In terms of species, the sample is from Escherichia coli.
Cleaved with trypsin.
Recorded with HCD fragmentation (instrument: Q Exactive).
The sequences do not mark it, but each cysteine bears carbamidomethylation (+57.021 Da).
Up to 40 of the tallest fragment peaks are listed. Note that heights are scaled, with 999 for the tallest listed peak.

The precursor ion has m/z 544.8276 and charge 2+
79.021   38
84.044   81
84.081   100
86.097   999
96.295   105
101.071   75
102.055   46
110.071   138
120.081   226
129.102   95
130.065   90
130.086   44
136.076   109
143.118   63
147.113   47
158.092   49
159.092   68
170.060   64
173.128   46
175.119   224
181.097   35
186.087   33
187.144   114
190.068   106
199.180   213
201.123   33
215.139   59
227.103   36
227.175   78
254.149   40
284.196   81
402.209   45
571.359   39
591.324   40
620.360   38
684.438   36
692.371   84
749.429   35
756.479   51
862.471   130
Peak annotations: y1 +R 175.119, y5 591.324, y6 +T 692.371, y8 +GL 862.471, b2 +LL 227.175, b3 +G 284.196, y1-NH3 158.092, y3-NH3 402.209, a2 199.180, int. LT-CO 187.144, int. LT 215.139, immonium L/I 86.097, immonium F 120.081
Ranked matches:
  LLGLTATPFR [very strong]
PTMs: none; Calculated monoisotopic mass: 1087.6390 Da; Matched intensity: 58%; Cleavages seen: 5 of 9; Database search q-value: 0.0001; Protein match: Putative DNA repair helicase RadD (radD, P33919); Observed mass: 1087.641 Da; Order taken from the database: A6-F9